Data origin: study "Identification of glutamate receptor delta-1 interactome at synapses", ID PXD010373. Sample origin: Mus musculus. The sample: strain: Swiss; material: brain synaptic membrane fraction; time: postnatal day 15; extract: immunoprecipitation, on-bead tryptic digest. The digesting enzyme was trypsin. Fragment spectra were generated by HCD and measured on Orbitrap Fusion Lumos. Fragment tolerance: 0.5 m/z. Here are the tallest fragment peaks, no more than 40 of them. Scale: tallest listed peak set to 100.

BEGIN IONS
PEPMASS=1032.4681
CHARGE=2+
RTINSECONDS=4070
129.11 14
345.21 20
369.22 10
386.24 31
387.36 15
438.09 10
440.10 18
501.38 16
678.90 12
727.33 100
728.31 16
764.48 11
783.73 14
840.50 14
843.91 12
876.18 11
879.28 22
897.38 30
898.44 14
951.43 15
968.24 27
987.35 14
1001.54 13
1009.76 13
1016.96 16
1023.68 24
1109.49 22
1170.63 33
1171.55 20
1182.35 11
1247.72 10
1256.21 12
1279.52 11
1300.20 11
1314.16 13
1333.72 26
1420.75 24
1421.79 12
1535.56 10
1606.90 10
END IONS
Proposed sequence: WASLADSYSDAGLPEDGPGR (0.99)
Mods: none
Monoisotopic mass: 2062.9232 Da
Explained intensity: 60%
Cleavages seen: 10 of 19
Taxon: Mus musculus
Ion assignments: b3+ (345.21); y4-NH3+ (369.22); y4+ (386.24); b4-H2O+ (440.10); y5+ or a5+ (501.38); y7+ (727.33); y7+ isotope (728.31); y8+ (840.50); y9+ (897.38); y9+ isotope (898.44); y10-NH3+ (951.43); precursor-H2O++ (1023.68); y12+ (1170.63); y12+ isotope (1171.55); y13+ (1333.72); y14+ (1420.75); y14+ isotope (1421.79); y15+ (1535.56); y16+ (1606.90)